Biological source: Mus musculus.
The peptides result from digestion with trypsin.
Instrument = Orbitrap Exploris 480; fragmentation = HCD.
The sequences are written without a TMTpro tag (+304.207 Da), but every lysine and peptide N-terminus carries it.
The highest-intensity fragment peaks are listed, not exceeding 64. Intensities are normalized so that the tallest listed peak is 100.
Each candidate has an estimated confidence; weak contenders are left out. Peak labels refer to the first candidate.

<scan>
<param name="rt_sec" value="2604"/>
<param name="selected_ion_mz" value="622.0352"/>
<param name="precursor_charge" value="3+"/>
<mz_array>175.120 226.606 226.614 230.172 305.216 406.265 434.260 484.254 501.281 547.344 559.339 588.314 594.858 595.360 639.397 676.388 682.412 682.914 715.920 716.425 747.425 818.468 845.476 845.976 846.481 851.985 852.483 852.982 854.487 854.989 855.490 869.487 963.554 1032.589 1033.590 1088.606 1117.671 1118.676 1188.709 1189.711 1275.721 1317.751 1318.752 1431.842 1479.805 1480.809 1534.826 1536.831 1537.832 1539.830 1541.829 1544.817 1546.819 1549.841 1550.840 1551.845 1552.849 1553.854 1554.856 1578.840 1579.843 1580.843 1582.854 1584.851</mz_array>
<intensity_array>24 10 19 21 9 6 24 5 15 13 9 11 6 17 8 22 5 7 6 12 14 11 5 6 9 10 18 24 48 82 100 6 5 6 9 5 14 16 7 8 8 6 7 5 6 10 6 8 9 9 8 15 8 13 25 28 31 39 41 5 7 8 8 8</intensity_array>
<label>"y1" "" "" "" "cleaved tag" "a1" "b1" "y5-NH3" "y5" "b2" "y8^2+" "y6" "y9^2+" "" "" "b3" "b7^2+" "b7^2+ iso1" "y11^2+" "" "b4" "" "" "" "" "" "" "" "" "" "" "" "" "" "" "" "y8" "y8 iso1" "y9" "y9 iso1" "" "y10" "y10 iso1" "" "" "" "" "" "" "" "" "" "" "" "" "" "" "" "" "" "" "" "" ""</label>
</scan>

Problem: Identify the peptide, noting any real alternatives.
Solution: EIEAPKSPGTAR - firm

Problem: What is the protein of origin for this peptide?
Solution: Synaptojanin-1 (Synj1, Q8CHC4), residues 1154 to 1165.